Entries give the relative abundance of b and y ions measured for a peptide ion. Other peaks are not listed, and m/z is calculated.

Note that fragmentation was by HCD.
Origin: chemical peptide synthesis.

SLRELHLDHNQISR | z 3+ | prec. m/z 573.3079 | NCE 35
(617.337 | 100) "y5+"
(754.395 | 67) "y6+"
(736.410 | 63) "b6+"
(368.709 | 59) "b6++"
(482.764 | 59) "b8++"
(377.701 | 55) "y6++"
(964.521 | 51) "b8+"
(599.351 | 49) "b5+"
(869.422 | 44) "y7+"
(503.294 | 40) "y4+"
(175.119 | 30) "y1+"
(486.267 | 28) "b4+"
(608.315 | 26) "b10++"
(551.294 | 23) "b9++"
(375.235 | 21) "y3+"
(435.215 | 20) "y7++"
(262.151 | 17) "y2+"
(672.344 | 17) "b11++"
(491.757 | 16) "y8++"
(982.506 | 15) "y8+"
(849.494 | 14) "b7+"
(560.286 | 13) "y9++"
(616.828 | 12) "y10++"
(357.224 | 11) "b3+"
(425.251 | 8) "b7++"
(201.123 | 7) "b2+"
(681.350 | 4) "y11++"
(728.886 | 3) "b12++"
(1101.580 | 2) "b9+"
(759.400 | 1) "y12++"
(1119.565 | 1) "y9+"

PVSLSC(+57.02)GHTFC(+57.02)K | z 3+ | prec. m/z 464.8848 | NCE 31
(598.763 | 100) "y10++"
(498.705 | 70) "y8++"
(996.403 | 58) "y8+"
(555.247 | 53) "y9++"
(555.260 | 53) "y4+"
(197.128 | 48) "b2+"
(147.113 | 42) "y1+"
(648.297 | 31) "y11++"
(307.143 | 27) "y2+"
(749.340 | 26) "y6+"
(454.212 | 17) "y3+"
(909.371 | 15) "y7+"
(284.160 | 14) "b3+"
(692.318 | 12) "y5+"
(455.189 | 9) "y7++"
(346.663 | 7) "y5++"

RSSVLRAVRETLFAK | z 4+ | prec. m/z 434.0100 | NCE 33
(505.963 | 100) "b13+++"
(529.642 | 76) "b14+++"
(147.113 | 45) "y1+"
(456.941 | 35) "b12+++"
(419.246 | 23) "b11+++"
(497.300 | 20) "y13+++"
(430.241 | 13) "b4+"
(218.150 | 10) "y2+"
(758.441 | 9) "b13++"
(684.907 | 9) "b12++"
(331.172 | 6) "b3+"
(526.310 | 5) "y14+++"
(365.218 | 5) "y3+"
(543.325 | 5) "b5+"
(350.217 | 4) "b6++"
(482.285 | 4) "y8++"
(385.563 | 4) "b10+++"
(517.803 | 4) "y9++"
(342.549 | 4) "b9+++"
(579.350 | 3) "y5+"
(435.266 | 3) "y11+++"
(435.269 | 3) "b8++"
(513.320 | 3) "b9++"
(183.113 | 2) "y3++"
(385.735 | 2) "b7++"